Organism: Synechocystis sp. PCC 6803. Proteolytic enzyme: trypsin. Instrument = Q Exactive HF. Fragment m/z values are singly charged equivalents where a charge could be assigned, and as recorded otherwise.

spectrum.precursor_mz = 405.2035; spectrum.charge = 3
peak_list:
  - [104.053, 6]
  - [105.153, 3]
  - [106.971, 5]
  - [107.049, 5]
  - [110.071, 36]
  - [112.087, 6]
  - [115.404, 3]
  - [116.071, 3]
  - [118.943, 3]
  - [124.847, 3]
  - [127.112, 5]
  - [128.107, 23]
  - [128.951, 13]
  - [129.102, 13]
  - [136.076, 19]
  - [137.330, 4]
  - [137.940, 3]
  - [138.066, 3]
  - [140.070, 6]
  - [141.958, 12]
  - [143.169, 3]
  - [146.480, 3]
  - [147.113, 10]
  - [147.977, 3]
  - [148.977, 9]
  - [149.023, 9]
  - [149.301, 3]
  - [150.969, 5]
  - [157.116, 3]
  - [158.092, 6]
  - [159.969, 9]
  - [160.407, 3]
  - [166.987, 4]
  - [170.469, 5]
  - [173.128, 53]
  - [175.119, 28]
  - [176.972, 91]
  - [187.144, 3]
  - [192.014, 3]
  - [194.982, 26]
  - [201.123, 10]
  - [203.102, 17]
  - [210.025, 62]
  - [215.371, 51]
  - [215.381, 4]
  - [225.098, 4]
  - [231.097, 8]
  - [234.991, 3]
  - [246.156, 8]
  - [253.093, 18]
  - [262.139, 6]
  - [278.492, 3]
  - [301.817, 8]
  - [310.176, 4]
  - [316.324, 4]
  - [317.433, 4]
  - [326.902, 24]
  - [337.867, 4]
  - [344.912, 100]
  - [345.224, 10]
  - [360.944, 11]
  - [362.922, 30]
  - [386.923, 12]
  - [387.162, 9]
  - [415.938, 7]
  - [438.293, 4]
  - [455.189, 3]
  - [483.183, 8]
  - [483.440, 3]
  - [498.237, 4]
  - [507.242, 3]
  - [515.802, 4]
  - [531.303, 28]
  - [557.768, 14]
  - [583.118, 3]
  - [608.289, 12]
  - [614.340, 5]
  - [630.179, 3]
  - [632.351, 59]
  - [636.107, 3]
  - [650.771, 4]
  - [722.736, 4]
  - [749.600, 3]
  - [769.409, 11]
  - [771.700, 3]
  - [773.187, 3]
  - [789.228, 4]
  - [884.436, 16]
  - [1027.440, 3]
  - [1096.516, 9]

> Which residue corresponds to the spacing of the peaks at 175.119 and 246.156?
Observed 71.037, residue mass 71.037, matched to alanine (A).

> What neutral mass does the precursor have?
1212.589 Da = 3 × (m/z − 1.00728).

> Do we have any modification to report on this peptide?
Modifications to report: none.

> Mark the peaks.
- 175.12: y1
- 246.16: y2
- 345.22: y3
- 531.30: y4
- 632.35: y5
- 769.41: y6
- 884.44: y7
- 507.24: y8++
- 557.77: y9++
- 201.12: b2
- 158.09: y1-NH3
- 614.34: y5-H2O
- 498.24: y8-H2O++
- 1096.52: y9-H2O
- 173.13: a2
- 483.18: int. TEDH
- 110.07: imm H
- 112.09: imm R-NH3

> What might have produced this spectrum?
VTEDHTWVAR
Conf.: near certain

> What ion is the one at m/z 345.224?
Identity of m/z 345.224: y3 - the last 3 residues (VAR), charge 1+.

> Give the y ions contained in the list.
y1, y2, y3, y4, y5, y6, y7, y8 and y9.